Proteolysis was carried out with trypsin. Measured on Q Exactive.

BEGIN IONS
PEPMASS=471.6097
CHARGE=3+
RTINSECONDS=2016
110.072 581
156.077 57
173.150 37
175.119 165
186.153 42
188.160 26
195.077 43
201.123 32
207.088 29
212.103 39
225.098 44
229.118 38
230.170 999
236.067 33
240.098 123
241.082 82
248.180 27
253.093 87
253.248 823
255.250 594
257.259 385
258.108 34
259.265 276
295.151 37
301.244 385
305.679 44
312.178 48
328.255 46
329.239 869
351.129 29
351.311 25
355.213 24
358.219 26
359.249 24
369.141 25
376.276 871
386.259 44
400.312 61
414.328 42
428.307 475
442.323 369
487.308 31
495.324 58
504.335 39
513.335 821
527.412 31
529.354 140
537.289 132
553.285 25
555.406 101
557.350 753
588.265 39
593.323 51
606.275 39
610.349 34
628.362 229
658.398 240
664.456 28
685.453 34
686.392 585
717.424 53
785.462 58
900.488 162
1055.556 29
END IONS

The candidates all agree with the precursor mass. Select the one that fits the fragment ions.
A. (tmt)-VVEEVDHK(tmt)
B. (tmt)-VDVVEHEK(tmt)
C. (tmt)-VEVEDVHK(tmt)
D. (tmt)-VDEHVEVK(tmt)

Candidate A: (tmt)-VVEEVDHK(tmt). b and y ion matches: 9 for A, 2 for B, 6 for C and 2 for D.

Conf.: 99%
Marked peaks:
ion	m/z
tag ion	230.170
y1	376.276
b1	329.239
y2	513.335
b3	557.350
b4	686.392
H immonium	110.072
b2	428.307
a1	301.244
a4	658.398
y3	628.362
b6	900.488
a3	529.354
internal DH	253.093
a2	400.312
y2-18	495.324
b5	785.462
internal DH-28	225.098
y3-18^2	305.679
internal VE	229.118
y3-18	610.349
internal VE-28	201.123
y4-18^2	355.213
y1-17	359.249